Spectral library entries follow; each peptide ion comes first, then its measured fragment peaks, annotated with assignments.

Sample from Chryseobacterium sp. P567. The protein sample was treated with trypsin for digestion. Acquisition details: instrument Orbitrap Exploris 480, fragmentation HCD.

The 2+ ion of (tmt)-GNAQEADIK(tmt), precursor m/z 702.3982
138.520	2	?
138.631	2	?
138.743	2	?
138.854	3	?
155.126	2	?
156.123	2	?
173.150	5	?
175.156	3	?
186.153	2	?
188.160	3	?
202.078	20	?
229.167	1	?
230.170	54	whole tag
248.180	1	?
259.197	4	a1
287.192	11	b1
304.218	4	?
313.243	1	?
330.234	1	?
330.271	1	?
373.239	6	a2
376.245	1	?
376.276	41	y1
376.308	1	?
386.259	1	?
401.235	20	b2
444.277	12	a3
472.272	18	b3
477.322	2	?
488.356	1	?
489.289	1	?
489.304	2	?
489.360	92	y2
572.335	7	a4
587.358	1	y3-NH3
600.330	22	b4
600.391	1	?
604.326	1	?
604.386	16	y3
604.448	1	?
624.336	1	?
675.424	24	y4
679.394	1	?
693.394	13	p-H2O²⁺
693.886	33	p-NH3²⁺
712.345	2	b5-NH3
729.372	27	b5
747.451	2	?
759.311	1	?
772.412	3	a6
786.452	2	y5-H2O
800.409	15	b6
804.466	16	y5
817.435	2	?
818.418	2	?
843.453	3	?
862.482	2	?
897.425	2	b7-H2O
898.408	6	b7-NH3
914.511	2	y6-H2O
915.434	100	b7
932.525	11	y6
1000.527	3	a8
1003.562	10	y7
1011.497	1	b8-NH3
1013.540	1	?
1028.520	20	b8
1045.545	1	?
1046.528	7	?
1083.548	1	?
1089.539	1	?
1093.549	1	?
1095.548	1	?
1100.573	1	y8-NH3
1117.601	6	y8
1156.611	1	?
1157.600	2	?
1174.626	16	?
1228.644	6	?
1229.646	8	?
1231.649	9	?
1245.663	18	?
1246.664	46	?
1247.664	46	?
1248.672	47	?
1249.484	1	?
1249.671	53	?
1249.864	1	?
ID confidence: secure

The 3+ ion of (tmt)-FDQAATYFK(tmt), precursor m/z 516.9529
110.060	2	?
110.071	5	?
119.049	4	?
120.081	26	Imm-F
136.076	78	Imm-Y
145.097	1	internal AT-CO
155.081	5	internal AT-H2O
159.091	2	?
162.091	2	?
173.092	4	internal AT
173.150	2	?
174.091	2	?
175.156	2	?
183.113	3	?
200.139	2	?
202.077	16	?
202.086	3	?
219.113	4	?
226.118	2	?
230.170	29	whole tag
237.123	18	internal TY-CO
238.655	2	?
247.074	2	?
247.107	3	internal TY-H2O
248.181	2	?
261.123	2	?
262.175	3	y2²⁺
265.118	2	internal TY
265.153	2	?
283.144	5	?
287.190	1	?
290.150	4	?
294.171	2	?
296.668	3	?
301.660	1	?
303.222	2	?
310.666	8	?
313.208	2	?
331.218	12	?
331.254	1	?
343.255	2	?
346.184	5	?
349.244	3	a1
359.249	1	y1-NH3
375.272	2	?
376.275	71	y1
377.238	8	b1
386.261	2	?
402.239	2	?
404.144	2	?
418.268	2	?
430.285	3	?
432.226	3	?
445.262	2	?
446.264	10	?
459.276	7	?
463.305	3	?
473.271	3	?
476.303	2	?
489.302	9	?
490.755	8	?
492.265	39	b2
499.287	2	?
504.333	4	?
509.292	21	?
522.340	4	?
523.344	100	y2
533.293	1	?
534.344	3	?
559.335	3	?
577.351	2	?
587.334	10	?
592.329	9	a3
603.297	2	b3-NH3
617.311	3	?
619.322	2	?
620.323	68	b3
649.369	1	?
663.365	12	a4
674.334	3	b4-NH3
686.407	30	y3
688.382	2	?
690.361	2	?
691.361	55	b4
699.348	2	?
716.376	10	?
734.403	5	a5
761.398	2	?
762.397	26	b5
769.445	2	y4-H2O
787.453	19	y4
797.438	1	?
818.428	2	?
819.419	7	?
835.450	4	a6
840.480	5	y5-H2O
845.433	21	b6-H2O
858.490	3	y5
863.444	9	b6
962.444	5	?
ID confidence: secure